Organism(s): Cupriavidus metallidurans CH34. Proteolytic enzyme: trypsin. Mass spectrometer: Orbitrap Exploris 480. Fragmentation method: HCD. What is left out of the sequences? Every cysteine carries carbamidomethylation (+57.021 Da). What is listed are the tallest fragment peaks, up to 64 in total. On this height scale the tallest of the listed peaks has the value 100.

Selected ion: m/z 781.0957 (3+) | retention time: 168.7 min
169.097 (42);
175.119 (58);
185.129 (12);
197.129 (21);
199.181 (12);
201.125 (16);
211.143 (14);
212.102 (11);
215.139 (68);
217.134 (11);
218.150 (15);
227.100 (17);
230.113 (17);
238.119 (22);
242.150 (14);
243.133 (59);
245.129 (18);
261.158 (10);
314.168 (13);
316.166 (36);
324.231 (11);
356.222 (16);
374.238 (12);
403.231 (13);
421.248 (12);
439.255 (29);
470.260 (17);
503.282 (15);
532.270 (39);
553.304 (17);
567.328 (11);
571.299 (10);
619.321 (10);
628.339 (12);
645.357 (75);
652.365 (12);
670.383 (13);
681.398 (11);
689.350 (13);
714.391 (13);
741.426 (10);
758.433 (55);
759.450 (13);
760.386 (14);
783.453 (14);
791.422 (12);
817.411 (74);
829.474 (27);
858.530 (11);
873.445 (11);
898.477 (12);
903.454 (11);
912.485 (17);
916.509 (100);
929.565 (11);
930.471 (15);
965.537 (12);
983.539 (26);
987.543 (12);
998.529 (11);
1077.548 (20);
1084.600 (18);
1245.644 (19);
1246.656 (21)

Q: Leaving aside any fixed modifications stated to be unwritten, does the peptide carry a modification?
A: Nope.

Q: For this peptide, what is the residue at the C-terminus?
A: Lysine, i.e. K.

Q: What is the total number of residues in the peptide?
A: 24 residues long.

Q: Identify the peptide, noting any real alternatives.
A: LGAEVTVLEALPAFLGAADEGVAK
ID confidence: 99%

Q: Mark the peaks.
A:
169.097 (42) [?];
175.119 (58) [?];
185.129 (12) [?];
197.129 (21) [?];
199.181 (12) [?];
201.125 (16) [y2-NH3+];
211.143 (14) [?];
212.102 (11) [?];
215.139 (68) [?];
217.134 (11) [?];
218.150 (15) [y2+];
227.100 (17) [?];
230.113 (17) [?];
238.119 (22) [?];
242.150 (14) [b3+];
243.133 (59) [?];
245.129 (18) [?];
261.158 (10) [?];
314.168 (13) [int. LEA];
316.166 (36) [int. PAF];
324.231 (11) [?];
356.222 (16) [?];
374.238 (12) [y4+];
403.231 (13) [?];
421.248 (12) [?];
439.255 (29) [?];
470.260 (17) [b5+];
503.282 (15) [y5+];
532.270 (39) [?];
553.304 (17) [b6-H2O+];
567.328 (11) [?];
571.299 (10) [b6+];
619.321 (10) [?];
628.339 (12) [?];
645.357 (75) [?];
652.365 (12) [b7-H2O+];
670.383 (13) [b7+];
681.398 (11) [?];
689.350 (13) [y7+];
714.391 (13) [?];
741.426 (10) [?];
758.433 (55) [?];
759.450 (13) [?];
760.386 (14) [y8+];
783.453 (14) [b8+];
791.422 (12) [?];
817.411 (74) [y9+];
829.474 (27) [?];
858.530 (11) [?];
873.445 (11) [?];
898.477 (12) [?];
903.454 (11) [?];
912.485 (17) [y10-H2O+];
916.509 (100) [?];
929.565 (11) [?];
930.471 (15) [y10+];
965.537 (12) [b10-H2O+];
983.539 (26) [b10+];
987.543 (12) [?];
998.529 (11) [?];
1077.548 (20) [y11+];
1084.600 (18) [?];
1245.644 (19) [y13+];
1246.656 (21) [y13+ 13C]

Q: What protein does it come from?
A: Dihydrolipoyl dehydrogenase (odhL, Q1LLP9), residues 204 to 227.